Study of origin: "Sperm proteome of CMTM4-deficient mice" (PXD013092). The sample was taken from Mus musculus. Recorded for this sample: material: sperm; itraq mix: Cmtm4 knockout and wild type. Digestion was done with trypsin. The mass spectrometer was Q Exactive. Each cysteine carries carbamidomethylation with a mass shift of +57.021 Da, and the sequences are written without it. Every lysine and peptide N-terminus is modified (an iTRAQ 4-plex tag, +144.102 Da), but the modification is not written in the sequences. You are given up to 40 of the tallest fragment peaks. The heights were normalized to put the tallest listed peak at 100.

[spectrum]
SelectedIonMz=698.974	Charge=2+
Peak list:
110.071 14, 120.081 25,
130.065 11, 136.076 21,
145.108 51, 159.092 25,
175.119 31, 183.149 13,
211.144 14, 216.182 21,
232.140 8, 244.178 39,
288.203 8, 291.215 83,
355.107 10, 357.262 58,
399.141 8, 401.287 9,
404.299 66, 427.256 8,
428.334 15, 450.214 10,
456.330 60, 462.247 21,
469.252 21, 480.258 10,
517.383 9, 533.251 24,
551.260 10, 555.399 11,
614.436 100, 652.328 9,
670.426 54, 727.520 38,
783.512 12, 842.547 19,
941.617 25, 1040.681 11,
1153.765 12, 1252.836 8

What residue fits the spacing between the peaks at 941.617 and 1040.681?
Measured gap 99.064 versus residue mass 99.068: a match to valine (V).

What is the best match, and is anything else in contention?
VLVVDLPILK [secure]

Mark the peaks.
145.11 -> whole tag | 183.15 -> internal LP-CO | 211.14 -> internal LP | 216.18 -> a1 | 244.18 -> b1 | 291.22 -> y1 | 357.26 -> b2 | 404.30 -> y2 | 427.26 -> internal LVVD | 428.33 -> a3 | 456.33 -> b3 | 517.38 -> y3 | 555.40 -> b4 | 614.44 -> y4 | 670.43 -> b5 | 727.52 -> y5 | 783.51 -> b6 | 842.55 -> y6 | 941.62 -> y7 | 1040.68 -> y8 | 1153.77 -> y9